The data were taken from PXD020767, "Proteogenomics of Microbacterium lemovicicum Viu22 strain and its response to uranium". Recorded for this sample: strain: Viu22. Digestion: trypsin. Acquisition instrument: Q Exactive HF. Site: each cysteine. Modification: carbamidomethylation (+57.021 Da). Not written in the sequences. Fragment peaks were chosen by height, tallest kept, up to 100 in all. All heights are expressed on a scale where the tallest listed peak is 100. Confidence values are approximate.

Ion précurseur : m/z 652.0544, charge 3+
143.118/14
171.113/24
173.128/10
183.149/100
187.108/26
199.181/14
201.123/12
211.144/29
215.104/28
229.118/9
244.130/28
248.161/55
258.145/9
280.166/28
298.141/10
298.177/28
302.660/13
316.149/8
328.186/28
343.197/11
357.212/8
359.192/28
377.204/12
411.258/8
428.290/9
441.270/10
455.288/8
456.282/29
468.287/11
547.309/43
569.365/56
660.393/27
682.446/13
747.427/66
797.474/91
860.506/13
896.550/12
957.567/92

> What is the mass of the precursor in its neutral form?
1953.141 Da, from (m/z − 1.00728) × 3.

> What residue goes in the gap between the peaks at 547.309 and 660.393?
A gap of 113.084 fits leucine or isoleucine (L/I), residue mass 113.084.

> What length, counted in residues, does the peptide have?
Residue count: 18.

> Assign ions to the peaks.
{"248.161": "y_2", "377.204": "y_3", "547.309": "y_5", "660.393": "y_6", "747.427": "y_7", "860.506": "y_8", "957.567": "y_9", "244.130": "b_2", "343.197": "b_3", "456.282": "b_4", "569.365": "b_5", "682.446": "b_6", "797.474": "b_7", "896.550": "b_8", "359.192": "y_3-H2O", "428.290": "a_4", "143.118": "internal LG-CO", "171.113": "internal LG", "173.128": "internal VT-CO", "183.149": "internal PL-CO", "187.108": "internal DV-CO", "201.123": "internal VT", "211.144": "internal PL", "215.104": "internal DV", "229.118": "internal ID", "258.145": "internal SLG", "280.166": "internal VTP-H2O", "298.141": "internal DVT-H2O", "298.177": "internal VTP", "316.149": "internal DVT", "328.186": "internal DVL", "411.258": "internal VTPL", "441.270": "internal DVLL", "455.288": "internal LLID"}

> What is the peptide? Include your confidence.
KDVLLIDVTPLSLGIETK 99%

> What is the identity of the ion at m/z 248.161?
Peak m/z 248.161 -> y_2: the last 2 residues (TK), charge 1+.